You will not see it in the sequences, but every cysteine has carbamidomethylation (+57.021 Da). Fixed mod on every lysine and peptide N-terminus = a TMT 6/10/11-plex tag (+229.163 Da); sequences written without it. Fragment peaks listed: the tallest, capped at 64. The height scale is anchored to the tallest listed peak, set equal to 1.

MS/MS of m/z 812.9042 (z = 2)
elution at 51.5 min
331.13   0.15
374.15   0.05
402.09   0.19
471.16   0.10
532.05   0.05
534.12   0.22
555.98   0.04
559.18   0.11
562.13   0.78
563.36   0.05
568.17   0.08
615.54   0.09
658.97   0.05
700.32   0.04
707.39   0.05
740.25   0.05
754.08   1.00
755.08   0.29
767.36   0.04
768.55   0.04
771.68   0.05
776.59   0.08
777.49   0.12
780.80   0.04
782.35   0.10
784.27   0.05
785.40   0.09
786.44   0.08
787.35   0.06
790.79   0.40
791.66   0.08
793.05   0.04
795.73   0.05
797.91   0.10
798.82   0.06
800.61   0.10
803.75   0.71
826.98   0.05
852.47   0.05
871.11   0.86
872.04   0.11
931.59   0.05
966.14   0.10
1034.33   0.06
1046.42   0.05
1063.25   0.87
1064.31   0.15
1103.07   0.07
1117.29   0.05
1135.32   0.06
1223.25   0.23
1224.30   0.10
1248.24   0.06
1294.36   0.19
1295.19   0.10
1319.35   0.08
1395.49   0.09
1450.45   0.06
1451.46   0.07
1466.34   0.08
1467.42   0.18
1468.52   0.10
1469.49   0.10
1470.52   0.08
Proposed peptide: TACPPDYTLAMR, high
Modified residues: only the fixed ones
Chemical formula: C67[13C]4H114N17[15N]O21S2
Calculated monoisotopic mass: 1623.7952 Da
Share of listed intensity explained: 68%
Bond coverage: 10 of 11
Protein: Neuroligin-1 (Nlgn1, Q99K10)
Protein's organism: Mus musculus
Order not fixed by the main ion series: P5-D6
Matched peaks:
331.13   0.15 b1
374.15   0.05 a2
402.09   0.19 b2
471.16   0.10 ?
532.05   0.05 y9++
534.12   0.22 a3
555.98   0.04 ?
559.18   0.11 ?
562.13   0.78 b3
563.36   0.05 ?
568.17   0.08 ?
615.54   0.09 ?
658.97   0.05 b4
700.32   0.04 ?
707.39   0.05 ?
740.25   0.05 ?
754.08   1.00 y6
755.08   0.29 y6 M+1
767.36   0.04 ?
768.55   0.04 ?
771.68   0.05 ?
776.59   0.08 ?
777.49   0.12 ?
780.80   0.04 ?
782.35   0.10 ?
784.27   0.05 ?
785.40   0.09 ?
786.44   0.08 ?
787.35   0.06 ?
790.79   0.40 ?
791.66   0.08 ?
793.05   0.04 ?
795.73   0.05 ?
797.91   0.10 ?
798.82   0.06 ?
800.61   0.10 ?
803.75   0.71 precursor-H2O++
826.98   0.05 ?
852.47   0.05 ?
871.11   0.86 b6
872.04   0.11 b6 M+1
931.59   0.05 ?
966.14   0.10 y8
1034.33   0.06 b7
1046.42   0.05 ?
1063.25   0.87 y9
1064.31   0.15 y9 M+1
1103.07   0.07 ?
1117.29   0.05 b8-H2O
1135.32   0.06 b8
1223.25   0.23 y10
1224.30   0.10 y10 M+1
1248.24   0.06 b9
1294.36   0.19 y11
1295.19   0.10 y11 M+1
1319.35   0.08 b10
1395.49   0.09 ?
1450.45   0.06 b11
1451.46   0.07 b11 M+1
1466.34   0.08 ?
1467.42   0.18 ?
1468.52   0.10 ?
1469.49   0.10 ?
1470.52   0.08 ?

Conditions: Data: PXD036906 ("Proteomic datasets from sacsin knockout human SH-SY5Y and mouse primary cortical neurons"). The sample was taken from Mus musculus. Peptides were produced with trypsin as the protease. Fragmentation used: CID. Fragment m/z values are accurate only to about 0.5.